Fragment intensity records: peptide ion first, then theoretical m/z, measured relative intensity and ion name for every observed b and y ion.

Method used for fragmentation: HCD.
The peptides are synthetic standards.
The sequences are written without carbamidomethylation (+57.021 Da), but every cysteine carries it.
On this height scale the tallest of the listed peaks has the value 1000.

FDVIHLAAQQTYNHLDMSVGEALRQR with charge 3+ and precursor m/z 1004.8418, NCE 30
175.119 | 76 y1 / 263.103 | 170 b2 / 362.171 | 358 b3 /
475.255 | 57 b4 / 573.806 | 264 y10++ / 612.314 | 396 b5 /
631.320 | 57 y11++ / 643.400 | 19 y5 / 725.398 | 302 b6 /
756.391 | 57 y13++ / 796.435 | 170 b7 / 813.412 | 38 y14++ /
867.472 | 76 b8 / 894.944 | 38 y15++ / 945.468 | 94 y16++ /
995.531 | 38 b9 / 999.481 | 264 b17++ / 1009.497 | 94 y17++ /
1073.526 | 170 y18++ / 1092.531 | 57 b19++ / 1109.045 | 377 y19++ /
1123.589 | 19 b10 / 1144.564 | 1000 y20++ / 1146.605 | 208 y10 /
1201.106 | 566 y21++ / 1261.632 | 113 y11 / 1269.635 | 434 y22++ /
1326.177 | 38 y23++

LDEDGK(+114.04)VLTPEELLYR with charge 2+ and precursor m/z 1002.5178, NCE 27
175.119 | 70 y1 / 229.118 | 30 b2 / 338.182 | 50 y2 /
358.161 | 30 b3 / 451.266 | 40 y3 / 473.188 | 40 b4 /
564.350 | 50 y4 / 693.393 | 30 y5 / 766.428 | 90 y12++ /
772.347 | 270 b6 / 822.436 | 30 y6 / 823.941 | 40 y13++ /
871.416 | 310 b7 / 888.462 | 80 y14++ / 919.488 | 1000 y7 /
945.976 | 100 y15++ / 984.500 | 280 b8 / 1020.536 | 690 y8 /
1085.547 | 270 b9 / 1133.620 | 830 y9 / 1232.688 | 540 y10 /
1474.826 | 40 y11 / 1531.848 | 50 y12

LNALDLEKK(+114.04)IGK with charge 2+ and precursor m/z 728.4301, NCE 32
147.113 | 230 y1 / 204.134 | 720 y2 / 228.134 | 900 b2 /
299.171 | 1000 b3 / 317.218 | 210 y3 / 412.255 | 80 b4 /
522.806 | 100 y8++ / 527.282 | 150 b5 / 559.356 | 320 y4 /
579.348 | 160 y9++ / 614.867 | 470 y10++ / 671.888 | 430 y11++ /
687.451 | 310 y5 / 816.494 | 390 y6 / 929.578 | 390 y7 /
1044.605 | 880 y8 / 1139.642 | 190 b9 / 1157.689 | 320 y9 /
1228.726 | 400 y10 / 1252.726 | 140 b10

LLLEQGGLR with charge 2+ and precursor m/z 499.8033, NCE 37
175.119 | 130 y1 / 227.175 | 380 b2 / 288.203 | 10 y2 /
340.259 | 20 b3 / 345.224 | 30 y3 / 402.246 | 190 y4 /
530.305 | 430 y5 / 659.347 | 570 y6 / 772.431 | 1000 y7 /
885.515 | 160 y8

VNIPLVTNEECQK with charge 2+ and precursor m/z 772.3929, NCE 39
147.113 | 50 y1 / 214.119 | 1000 b2 / 275.171 | 30 y2 /
424.255 | 20 b4 / 435.202 | 200 y3 / 564.245 | 90 y4 /
693.287 | 80 y5 / 807.330 | 80 y6 / 908.378 | 250 y7 /
1007.446 | 150 y8 / 1120.530 | 40 y9 / 1217.583 | 100 y10

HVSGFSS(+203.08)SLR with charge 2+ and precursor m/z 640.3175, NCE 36
175.119 | 100 y1 / 237.135 | 540 b2 / 288.203 | 10 y2 /
324.167 | 10 b3 / 375.235 | 10 y3 / 752.378 | 10 y5 /
899.447 | 10 y6 / 956.468 | 110 y7 / 1043.500 | 1000 y8 /
1142.569 | 240 y9

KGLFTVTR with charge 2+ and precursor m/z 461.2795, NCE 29
175.119 | 90 y1 / 186.124 | 50 b2 / 276.167 | 30 y2 /
299.208 | 60 b3 / 375.235 | 50 y3 / 446.276 | 40 b4 /
476.283 | 250 y4 / 623.351 | 410 y5 / 736.435 | 240 y6 /
793.457 | 1000 y7

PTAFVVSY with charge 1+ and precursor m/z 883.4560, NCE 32
182.081 | 10 y1 / 199.108 | 130 b2 / 269.113 | 50 y2 /
270.145 | 540 b3 / 368.182 | 20 y3 / 417.213 | 1000 b4 /
516.282 | 610 b5 / 615.350 | 120 b6 / 702.382 | 40 b7

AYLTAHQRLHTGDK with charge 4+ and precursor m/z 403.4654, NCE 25
147.113 | 50 y1 / 235.108 | 120 b2 / 319.161 | 20 y3 /
364.528 | 60 y9+++ / 388.207 | 100 y10+++ / 413.730 | 20 y7++ /
420.209 | 40 y4 / 421.890 | 310 y11+++ / 459.585 | 1000 y12+++ /
477.759 | 70 y8++ / 513.939 | 180 y13+++ / 546.289 | 160 y9++ /
557.268 | 10 y5 / 581.807 | 350 y10++ / 632.331 | 570 y11++ /
688.873 | 60 y12++